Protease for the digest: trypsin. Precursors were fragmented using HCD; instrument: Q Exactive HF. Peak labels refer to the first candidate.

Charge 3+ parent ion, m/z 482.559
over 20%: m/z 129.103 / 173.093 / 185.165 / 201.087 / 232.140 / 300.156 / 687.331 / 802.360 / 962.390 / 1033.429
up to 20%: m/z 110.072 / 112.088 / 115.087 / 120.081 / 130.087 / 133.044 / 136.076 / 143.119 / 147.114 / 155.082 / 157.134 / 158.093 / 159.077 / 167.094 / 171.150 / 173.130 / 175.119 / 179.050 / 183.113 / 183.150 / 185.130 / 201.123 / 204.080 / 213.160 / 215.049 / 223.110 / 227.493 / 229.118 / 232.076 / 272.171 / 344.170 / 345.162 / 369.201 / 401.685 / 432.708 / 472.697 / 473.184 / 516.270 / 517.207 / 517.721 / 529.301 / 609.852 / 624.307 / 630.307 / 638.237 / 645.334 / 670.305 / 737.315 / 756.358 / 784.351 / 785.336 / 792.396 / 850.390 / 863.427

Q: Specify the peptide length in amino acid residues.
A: It has 13 residues.

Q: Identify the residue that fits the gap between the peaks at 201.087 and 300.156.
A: The peaks are 99.069 apart, matching valine (V) with residue mass 99.068.

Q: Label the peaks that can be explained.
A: 175.119 (y1) | 232.140 (y2) | 369.201 (y3) | 516.270 (y4) | 630.307 (y5) | 687.331 (y6) | 344.170 (y6++) | 802.360 (y7) | 401.685 (y7++) | 962.390 (y8) | 1033.429 (y9) | 201.087 (b2) | 300.156 (b3) | 158.093 (y1-NH3) | 670.305 (y6-NH3) | 785.336 (y7-NH3) | 473.184 (y8-NH3++) | 173.093 (a2) | 157.134 (int IA-CO) | 185.130 (int IA) | 185.165 (int VI-CO) | 201.123 (int EV-CO) | 204.080 (int AC[Carbamidomethyl]-CO) | 213.160 (int VI) | 229.118 (int EV) | 232.076 (int AC[Carbamidomethyl]) | 345.162 (int IAC[Carbamidomethyl]) | 110.072 (imm(H)) | 112.088 (imm(R-NH3)) | 120.081 (imm(F)) | 133.044 (imm(C(cam)))

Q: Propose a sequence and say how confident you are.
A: {"AEVIAC[Carbamidomethyl]N[Deamidated]GNFHGR": 0.99}